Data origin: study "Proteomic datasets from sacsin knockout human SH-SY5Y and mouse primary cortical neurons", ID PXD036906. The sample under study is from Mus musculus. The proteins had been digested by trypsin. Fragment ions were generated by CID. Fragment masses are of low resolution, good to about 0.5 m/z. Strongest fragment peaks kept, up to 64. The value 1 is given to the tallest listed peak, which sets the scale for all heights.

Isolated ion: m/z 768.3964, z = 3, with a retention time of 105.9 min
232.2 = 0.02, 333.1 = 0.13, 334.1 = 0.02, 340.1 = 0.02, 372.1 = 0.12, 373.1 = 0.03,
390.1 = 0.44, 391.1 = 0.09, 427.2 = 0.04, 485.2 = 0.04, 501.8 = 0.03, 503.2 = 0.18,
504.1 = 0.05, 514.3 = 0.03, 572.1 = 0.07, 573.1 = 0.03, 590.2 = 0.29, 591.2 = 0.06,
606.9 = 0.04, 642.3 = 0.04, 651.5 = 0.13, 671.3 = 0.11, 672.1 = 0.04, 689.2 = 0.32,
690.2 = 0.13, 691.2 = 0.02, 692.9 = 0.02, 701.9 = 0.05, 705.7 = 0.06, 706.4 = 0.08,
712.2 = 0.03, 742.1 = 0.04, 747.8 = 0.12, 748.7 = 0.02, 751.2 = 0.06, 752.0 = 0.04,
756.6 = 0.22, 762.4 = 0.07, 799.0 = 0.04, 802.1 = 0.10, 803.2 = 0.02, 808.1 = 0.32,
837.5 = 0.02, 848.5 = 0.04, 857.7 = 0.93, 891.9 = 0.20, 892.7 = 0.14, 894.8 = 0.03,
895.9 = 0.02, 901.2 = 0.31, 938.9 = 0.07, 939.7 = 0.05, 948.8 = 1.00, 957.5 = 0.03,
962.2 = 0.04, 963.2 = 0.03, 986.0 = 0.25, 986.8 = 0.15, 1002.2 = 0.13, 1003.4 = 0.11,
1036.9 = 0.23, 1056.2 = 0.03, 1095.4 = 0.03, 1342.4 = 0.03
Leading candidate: (tmt)-C(cam)IWPDTPLEC(cam)IVSLGTGR
Conf.: 0.99
Modifications: a TMT 6/10/11-plex tag on the N-terminus, carbamidomethylation on C1 and carbamidomethylation on C10; Formula: C98[13C]4H164N25[15N]O30S2; Theoretical neutral mass: 2302.1653 Da; Error: +0.9 ppm; Intensity explained: 55%; Bonds covered: 6 of 17; Protein match: Calcium-independent phospholipase A2-gamma (Pnpla8, Q8K1N1); Location: 639-656; Order not shown by the fragments: C1-D5, P7-C10, I11-V12, S13-G15, G17-R18
Ions assigned:
232.2 = 0.02 y2, 333.1 = 0.13 y3, 334.1 = 0.02 ?, 340.1 = 0.02 ?, 372.1 = 0.12 y4-H2O, 373.1 = 0.03 ?,
390.1 = 0.44 y4 or b1, 391.1 = 0.09 ?, 427.2 = 0.04 ?, 485.2 = 0.04 ?, 501.8 = 0.03 ?, 503.2 = 0.18 y5 or b2,
504.1 = 0.05 ?, 514.3 = 0.03 ?, 572.1 = 0.07 y6-H2O, 573.1 = 0.03 ?, 590.2 = 0.29 y6, 591.2 = 0.06 y6 iso1,
606.9 = 0.04 ?, 642.3 = 0.04 ?, 651.5 = 0.13 y12++, 671.3 = 0.11 ?, 672.1 = 0.04 ?, 689.2 = 0.32 y7 or b3,
690.2 = 0.13 ?, 691.2 = 0.02 ?, 692.9 = 0.02 ?, 701.9 = 0.05 y13++, 705.7 = 0.06 ?, 706.4 = 0.08 ?,
712.2 = 0.03 ?, 742.1 = 0.04 ?, 747.8 = 0.12 ?, 748.7 = 0.02 ?, 751.2 = 0.06 ?, 752.0 = 0.04 ?,
756.6 = 0.22 ?, 762.4 = 0.07 precursor-H2O+++, 799.0 = 0.04 ?, 802.1 = 0.10 y8, 803.2 = 0.02 y8 iso1, 808.1 = 0.32 y15++ or b11++,
837.5 = 0.02 ?, 848.5 = 0.04 b12-H2O++, 857.7 = 0.93 b12++, 891.9 = 0.20 b13-H2O++ or y16-H2O++, 892.7 = 0.14 ?, 894.8 = 0.03 ?,
895.9 = 0.02 ?, 901.2 = 0.31 ?, 938.9 = 0.07 ?, 939.7 = 0.05 ?, 948.8 = 1.00 ?, 957.5 = 0.03 ?,
962.2 = 0.04 ?, 963.2 = 0.03 ?, 986.0 = 0.25 b15++, 986.8 = 0.15 ?, 1002.2 = 0.13 b6, 1003.4 = 0.11 b6 iso1,
1036.9 = 0.23 b16++, 1056.2 = 0.03 ?, 1095.4 = 0.03 ?, 1342.4 = 0.03 ?